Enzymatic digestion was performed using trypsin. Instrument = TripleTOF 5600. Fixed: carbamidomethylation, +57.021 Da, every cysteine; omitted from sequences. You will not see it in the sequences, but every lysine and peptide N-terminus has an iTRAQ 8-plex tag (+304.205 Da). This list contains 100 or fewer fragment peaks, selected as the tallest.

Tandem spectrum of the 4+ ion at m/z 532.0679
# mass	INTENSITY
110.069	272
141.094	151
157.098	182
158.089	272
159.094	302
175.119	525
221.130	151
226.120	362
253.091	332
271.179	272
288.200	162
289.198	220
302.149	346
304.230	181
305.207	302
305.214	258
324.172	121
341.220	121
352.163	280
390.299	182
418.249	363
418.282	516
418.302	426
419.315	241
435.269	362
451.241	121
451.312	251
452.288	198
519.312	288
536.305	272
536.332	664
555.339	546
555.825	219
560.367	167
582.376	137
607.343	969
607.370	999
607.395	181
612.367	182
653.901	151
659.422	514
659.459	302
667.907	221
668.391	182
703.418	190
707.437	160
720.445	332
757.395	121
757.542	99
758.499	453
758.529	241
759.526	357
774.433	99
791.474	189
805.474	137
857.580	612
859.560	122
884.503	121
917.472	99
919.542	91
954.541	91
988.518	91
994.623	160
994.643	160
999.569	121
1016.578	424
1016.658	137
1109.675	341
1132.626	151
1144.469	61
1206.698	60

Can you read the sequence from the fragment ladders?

The precursor is at m/z 532.0679, its charge is 4+, and its neutral mass is 2124.242 Da.

Here is the y series, read from the C-terminus and starting from water plus a proton (19.018):
y1 175.119: +156.101 = R
y2 288.200: +113.081 = L/I
y3 435.269: +147.069 = F
y ion 720.445: +285.176 = a stretch that the mass alone does not identify
y ion 791.474: +71.029 = A
y ion 919.542: +128.068 = Q
y ion 1016.578: +97.036 = P
Whole peptide (MH+) minus the last y ion: 1108.67 = a stretch that the mass alone does not identify

b ions, from the N-terminus, starting at a proton (1.007):
b1 418.302: +417.295 = L/I with the terminal +304.21
b ion 758.499: +340.197 = a stretch that the mass alone does not identify
b ion 857.580: +99.081 = V
b ion 994.643: +137.063 = H
b ion 1109.675: +115.032 = D

These steps get as far as L[gap 340.197]VHDPQA[gap 285.176]FLR, leaving the gaps open. Any L could be I.

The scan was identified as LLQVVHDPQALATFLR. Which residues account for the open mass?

340.197 Da is LQV, whose residues add up to 340.211.
285.176 Da is LAT, whose residues add up to 285.169.
The peptide's calculated mass is 2124.236 Da.

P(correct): 0.99
Fragment annotation: 857.58 = b5; 555.34 = b7(2+); 175.12 = y1; 758.50 = b4; 418.30 = b1; 1016.58 = y9; 418.25 = y3-NH3; 435.27 = y3; 1109.68 = b7; 720.45 = y6; 352.16 = internal-VHD; 110.07 = Imm-H; 271.18 = y2-NH3; 305.21 = tag ion; 703.42 = b10(2+); 791.47 = y7; 390.30 = a1; 288.20 = y2; 994.64 = b6; 341.22 = internal-LQV; 999.57 = y9-NH3; 919.54 = y8; 1206.70 = b8